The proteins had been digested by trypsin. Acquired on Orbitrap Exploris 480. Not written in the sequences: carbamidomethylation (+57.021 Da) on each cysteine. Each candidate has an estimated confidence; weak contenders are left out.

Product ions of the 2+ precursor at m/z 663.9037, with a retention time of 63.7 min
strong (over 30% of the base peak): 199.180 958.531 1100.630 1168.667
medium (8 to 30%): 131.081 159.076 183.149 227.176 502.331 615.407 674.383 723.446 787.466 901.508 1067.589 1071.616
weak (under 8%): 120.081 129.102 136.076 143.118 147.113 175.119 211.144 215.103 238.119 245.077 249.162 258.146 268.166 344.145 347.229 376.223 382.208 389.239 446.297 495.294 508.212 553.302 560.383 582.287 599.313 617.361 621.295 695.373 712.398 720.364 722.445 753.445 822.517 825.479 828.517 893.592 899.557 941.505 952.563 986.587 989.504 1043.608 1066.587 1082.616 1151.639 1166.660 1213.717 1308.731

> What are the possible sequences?
LIGGSANVLLLEK
Confidence in the match: 99%

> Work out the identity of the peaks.
y1-H2O (129.102), y1 (147.113), a2 (199.180), b2 (227.176), y2-H2O (258.146), y3 (389.239), y5 (615.407), b8-NH3 (695.373), b8 (712.398), b9 (825.479), y7 (828.517), y8 (899.557), y9 (986.587), y10 (1043.608), y11-H2O (1082.616), y11 (1100.630), y12 (1213.717)

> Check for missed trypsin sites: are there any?
No missed sites.

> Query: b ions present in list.
b2, b8 and b9.